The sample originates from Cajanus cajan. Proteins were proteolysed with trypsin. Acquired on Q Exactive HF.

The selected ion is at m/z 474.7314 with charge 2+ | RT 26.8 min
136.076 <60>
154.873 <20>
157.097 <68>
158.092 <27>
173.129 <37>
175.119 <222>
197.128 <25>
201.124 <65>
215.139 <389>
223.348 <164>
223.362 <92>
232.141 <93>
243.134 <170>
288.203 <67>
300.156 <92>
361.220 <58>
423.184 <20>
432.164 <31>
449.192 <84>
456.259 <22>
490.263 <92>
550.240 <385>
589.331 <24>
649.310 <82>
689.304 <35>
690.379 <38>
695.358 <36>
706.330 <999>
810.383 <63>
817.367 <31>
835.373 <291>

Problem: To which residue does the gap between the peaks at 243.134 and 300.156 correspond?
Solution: Here the gap is 57.022, a match for glycine (G) with its residue mass of 57.021.

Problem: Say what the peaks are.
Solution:
175.119	y1+ +R
449.192	y3+ +C(cam)N
550.240	y4+ +T
649.310	y5+ +V
706.330	y6+ +G
835.373	y7+ +E
243.134	b2+ +LE
300.156	b3+ +G
158.092	y1-NH3+
432.164	y3-NH3+
689.304	y6-NH3+
817.367	y7-H2O+
215.139	a2+
157.097	int. GV
173.129	int. VT-CO
201.124	int. VT

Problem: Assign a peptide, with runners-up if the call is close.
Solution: LEGVTC(cam)NR 99%